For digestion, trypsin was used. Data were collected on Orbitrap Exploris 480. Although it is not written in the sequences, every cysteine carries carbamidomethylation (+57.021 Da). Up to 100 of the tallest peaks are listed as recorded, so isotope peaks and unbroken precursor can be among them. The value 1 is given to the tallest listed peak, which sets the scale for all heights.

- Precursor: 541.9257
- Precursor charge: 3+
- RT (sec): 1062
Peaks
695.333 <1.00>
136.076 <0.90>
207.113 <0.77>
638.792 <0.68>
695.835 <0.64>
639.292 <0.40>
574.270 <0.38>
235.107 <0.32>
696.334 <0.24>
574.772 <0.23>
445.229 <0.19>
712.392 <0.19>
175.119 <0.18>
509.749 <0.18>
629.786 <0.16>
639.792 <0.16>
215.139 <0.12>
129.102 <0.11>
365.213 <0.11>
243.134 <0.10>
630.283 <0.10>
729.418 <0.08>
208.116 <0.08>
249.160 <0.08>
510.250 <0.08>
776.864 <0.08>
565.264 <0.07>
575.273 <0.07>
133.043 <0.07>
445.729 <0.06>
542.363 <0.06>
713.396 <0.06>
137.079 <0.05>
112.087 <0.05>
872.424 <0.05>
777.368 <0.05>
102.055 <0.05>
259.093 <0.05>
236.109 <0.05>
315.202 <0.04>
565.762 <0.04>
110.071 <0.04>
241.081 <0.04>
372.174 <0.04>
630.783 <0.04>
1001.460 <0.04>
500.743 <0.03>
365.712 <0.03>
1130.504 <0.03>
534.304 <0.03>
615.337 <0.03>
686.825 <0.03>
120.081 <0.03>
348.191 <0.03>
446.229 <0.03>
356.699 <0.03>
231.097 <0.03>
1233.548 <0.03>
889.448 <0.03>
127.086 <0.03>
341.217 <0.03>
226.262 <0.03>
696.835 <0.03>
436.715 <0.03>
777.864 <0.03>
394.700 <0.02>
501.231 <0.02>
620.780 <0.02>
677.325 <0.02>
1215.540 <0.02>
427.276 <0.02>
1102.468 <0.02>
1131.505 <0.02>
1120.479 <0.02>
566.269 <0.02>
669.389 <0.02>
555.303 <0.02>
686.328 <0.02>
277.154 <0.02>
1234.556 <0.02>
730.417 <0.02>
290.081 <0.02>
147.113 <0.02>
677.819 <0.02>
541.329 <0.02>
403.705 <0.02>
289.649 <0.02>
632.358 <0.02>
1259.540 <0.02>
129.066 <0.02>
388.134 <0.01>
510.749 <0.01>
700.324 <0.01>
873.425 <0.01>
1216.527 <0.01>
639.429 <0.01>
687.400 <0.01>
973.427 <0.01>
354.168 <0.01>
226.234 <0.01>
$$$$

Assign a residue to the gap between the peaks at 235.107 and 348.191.
Spacing 113.084 -> leucine or isoleucine (L/I), residue mass 113.084.

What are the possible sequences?
AYLEEECPGMLRR [0.99]

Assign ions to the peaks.
102.055 immonium E; 112.087 immonium R-17; 133.043 immonium C(cam); 136.076 immonium Y; 137.079 immonium Y iso1; 175.119 y1; 207.113 a2; 208.116 a2 iso1; 215.139 internal LE-28; 231.097 internal EE-28; 235.107 b2; 236.109 b2 iso1; 241.081 internal EE-18; 243.134 internal LE; 249.160 internal YL-28; 259.093 internal EE; 277.154 internal YL; 290.081 internal EC; 348.191 b3; 354.168 internal LEE-18; 356.699 y6-17^2; 365.213 y6^2; 365.712 y6^2 iso1; 372.174 internal LEE; 388.134 internal EEE; 427.276 y3-17; 436.715 y7-17^2; 445.229 y7^2; 445.729 y7^2 iso1; 446.229 y7^2 iso2; 500.743 y8-18^2; 501.231 y8-17^2; 509.749 y8^2; 510.250 y8^2 iso1; 510.749 y8^2 iso2; 555.303 internal PGMLR; 565.264 y9-18^2; 565.762 y9-18^2 iso1; 566.269 y9-18^2 iso2; 574.270 y9^2; 574.772 y9^2 iso1; 575.273 y9^2 iso2; 615.337 y5-17; 629.786 y10-18^2; 630.283 y10-18^2 iso1; 630.783 y10-18^2 iso2; 638.792 y10^2; 639.292 y10^2 iso1; 639.792 y10^2 iso2; 686.328 y11-18^2; 686.825 y11-17^2; 695.333 y11^2; 695.835 y11^2 iso1; 696.334 y11^2 iso2; 696.835 y11^2 iso3; 712.392 y6-17; 713.396 y6-17 iso1; 729.418 y6; 730.417 y6 iso1; 776.864 y12^2; 777.368 y12^2 iso1; 777.864 y12^2 iso2; 872.424 y7-17; 873.425 y7-17 iso1; 889.448 y7; 1001.460 y8-17; 1130.504 y9-17; 1131.505 y9-17 iso1; 1259.540 y10-17

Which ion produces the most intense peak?
What appears at m/z 695.333 is y11^2, namely the last 11 residues (LEEECPGMLRR), charge 2+.

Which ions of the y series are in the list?
y1, y6, y7, y8, y9, y10, y11 and y12.